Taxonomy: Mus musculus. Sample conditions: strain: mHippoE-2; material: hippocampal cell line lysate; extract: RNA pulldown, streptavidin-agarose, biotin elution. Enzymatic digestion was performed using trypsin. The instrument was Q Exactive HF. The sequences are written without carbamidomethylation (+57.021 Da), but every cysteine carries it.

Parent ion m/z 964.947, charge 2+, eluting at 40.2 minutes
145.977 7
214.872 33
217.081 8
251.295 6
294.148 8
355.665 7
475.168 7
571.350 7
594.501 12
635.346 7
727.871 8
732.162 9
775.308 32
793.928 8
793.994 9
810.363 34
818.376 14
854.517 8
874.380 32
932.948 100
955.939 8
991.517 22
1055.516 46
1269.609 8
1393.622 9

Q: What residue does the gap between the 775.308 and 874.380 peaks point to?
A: The spacing of 99.072 matches valine (V), whose residue mass is 99.068.

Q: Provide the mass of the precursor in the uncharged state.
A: 1927.879 Da, where the mass equals 2 times (m/z − 1.00728).

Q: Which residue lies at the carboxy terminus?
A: Residue: lysine (K).

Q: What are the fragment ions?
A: y2 at 294.148; y5 at 635.346; y9 at 1055.516; y11 at 1269.609; y13++ at 727.871; b2 at 217.081; b4 at 475.168; b7 at 775.308; b8 at 874.380; b13 at 1393.622; b15++ at 818.376; y9-CH4SO at 991.517; precursor-CH4SO++ at 932.948; precursor-H2O++ at 955.939

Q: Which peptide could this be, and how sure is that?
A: TDEEGKDVPDHAVLEM(ox)K [0.99]

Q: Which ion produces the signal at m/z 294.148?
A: m/z 294.148 is identified as y2, representing the last 2 residues (MK), charge 1+.

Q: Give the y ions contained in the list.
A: y2, y5, y9, y11 and y13.

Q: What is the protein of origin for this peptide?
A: Heterogeneous nuclear ribonucleoprotein U-like protein 1 (Hnrnpul1, Q8VDM6), residues 547 to 563.